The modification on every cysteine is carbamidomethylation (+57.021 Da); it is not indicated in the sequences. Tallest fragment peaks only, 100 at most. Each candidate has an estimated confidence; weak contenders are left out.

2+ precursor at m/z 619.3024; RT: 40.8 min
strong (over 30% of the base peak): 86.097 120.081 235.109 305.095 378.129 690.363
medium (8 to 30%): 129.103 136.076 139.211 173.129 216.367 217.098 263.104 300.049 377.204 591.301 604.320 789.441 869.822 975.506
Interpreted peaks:
377.204 → y(3) +TEK
591.301 → y(5) +VD
690.363 → y(6) +V
789.441 → y(7) +V
975.506 → y(9) +DA
263.104 → b(2) +DF
378.129 → b(3) +D
129.103 → y(1)-18
235.109 → a(2)
120.081 → imm(F)
Proposed sequence: DFDAVVVDTEK
Estimated confidence: 0.99
Competing matches: none found
PTMs: none; Formula: C54H84N12O21; Calculated monoisotopic mass: 1236.5874 Da; Explained intensity: 69%; Neutral mass: 1236.590 Da

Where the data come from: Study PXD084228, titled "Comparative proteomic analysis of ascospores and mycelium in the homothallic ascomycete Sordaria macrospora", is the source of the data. Source organism: Sordaria macrospora. Digestion protease: trypsin. Precursors were fragmented using HCD; instrument: Q Exactive HF.